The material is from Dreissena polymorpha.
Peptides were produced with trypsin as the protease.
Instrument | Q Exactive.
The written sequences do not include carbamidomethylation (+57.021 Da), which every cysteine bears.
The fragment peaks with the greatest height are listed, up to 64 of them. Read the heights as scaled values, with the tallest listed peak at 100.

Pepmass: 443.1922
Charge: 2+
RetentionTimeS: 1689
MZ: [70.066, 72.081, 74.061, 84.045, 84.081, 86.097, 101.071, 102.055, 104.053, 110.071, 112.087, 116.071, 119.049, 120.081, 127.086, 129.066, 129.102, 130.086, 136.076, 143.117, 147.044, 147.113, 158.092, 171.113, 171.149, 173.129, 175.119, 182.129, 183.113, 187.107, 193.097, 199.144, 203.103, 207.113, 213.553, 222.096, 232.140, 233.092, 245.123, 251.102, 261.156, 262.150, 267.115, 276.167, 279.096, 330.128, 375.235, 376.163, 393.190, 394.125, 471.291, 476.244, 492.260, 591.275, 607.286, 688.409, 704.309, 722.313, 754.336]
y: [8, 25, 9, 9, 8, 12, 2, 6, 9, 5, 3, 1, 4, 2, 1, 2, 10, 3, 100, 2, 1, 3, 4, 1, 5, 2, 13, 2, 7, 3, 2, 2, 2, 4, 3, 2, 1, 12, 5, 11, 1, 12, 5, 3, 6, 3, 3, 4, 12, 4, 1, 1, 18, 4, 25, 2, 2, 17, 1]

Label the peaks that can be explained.
72.081: imm(V) | 104.053: imm(M) | 112.087: imm(R-NH3) | 136.076: imm(Y) | 158.092: y1-NH3 | 175.119: y1 | 245.123: y2-NH3 | 251.102: a2 | 262.150: y2 | 279.096: b2 | 330.128: internal-DDV | 376.163: y3-NH3 | 393.190: y3 | 394.125: b3 | 492.260: y4 | 607.286: y5 | 704.309: y6-H2O | 722.313: y6

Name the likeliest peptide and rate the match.
#1 YDDVMSR - 0.99

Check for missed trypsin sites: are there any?
None.

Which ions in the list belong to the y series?
y1, y2, y3, y4, y5 and y6.

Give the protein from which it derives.
SH3 domain-containing protein (DPMN_194384, A0A9D3XYY4), residues 1709 to 1715; it is shared, with other genes numbering 1.